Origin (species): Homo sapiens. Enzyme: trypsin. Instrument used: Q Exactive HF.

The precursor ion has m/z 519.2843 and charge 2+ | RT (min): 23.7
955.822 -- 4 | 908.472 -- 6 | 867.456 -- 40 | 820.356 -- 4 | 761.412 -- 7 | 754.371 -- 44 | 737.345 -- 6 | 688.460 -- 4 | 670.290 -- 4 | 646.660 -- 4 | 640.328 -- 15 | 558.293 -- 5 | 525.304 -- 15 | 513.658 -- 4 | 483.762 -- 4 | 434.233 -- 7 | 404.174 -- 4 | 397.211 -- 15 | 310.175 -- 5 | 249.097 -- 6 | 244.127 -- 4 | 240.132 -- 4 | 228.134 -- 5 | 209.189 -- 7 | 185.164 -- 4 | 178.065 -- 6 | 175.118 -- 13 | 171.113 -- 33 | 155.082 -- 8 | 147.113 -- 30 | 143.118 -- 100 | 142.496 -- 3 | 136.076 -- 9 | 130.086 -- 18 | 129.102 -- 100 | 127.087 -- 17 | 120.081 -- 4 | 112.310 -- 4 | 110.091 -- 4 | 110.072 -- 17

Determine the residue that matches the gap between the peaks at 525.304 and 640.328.
Spacing 115.024 -> aspartate (D), residue mass 115.027.

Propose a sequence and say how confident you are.
AVINDKSYK
Chance of being right: 99%

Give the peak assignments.
143.118 -> a2, 129.102 -> y1-H2O, 754.371 -> y6, 867.456 -> y7, 171.113 -> b2, 147.113 -> y1, 130.086 -> y1-NH3, 640.328 -> y5, 525.304 -> y4, 397.211 -> y3, 136.076 -> immonium Y, 434.233 -> y7++, 737.345 -> y6-NH3, 228.134 -> int. IN, 310.175 -> y2, 244.127 -> int. DK, 483.762 -> y8++

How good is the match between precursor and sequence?
Computed m/z 519.2849, giving -1.2 ppm error.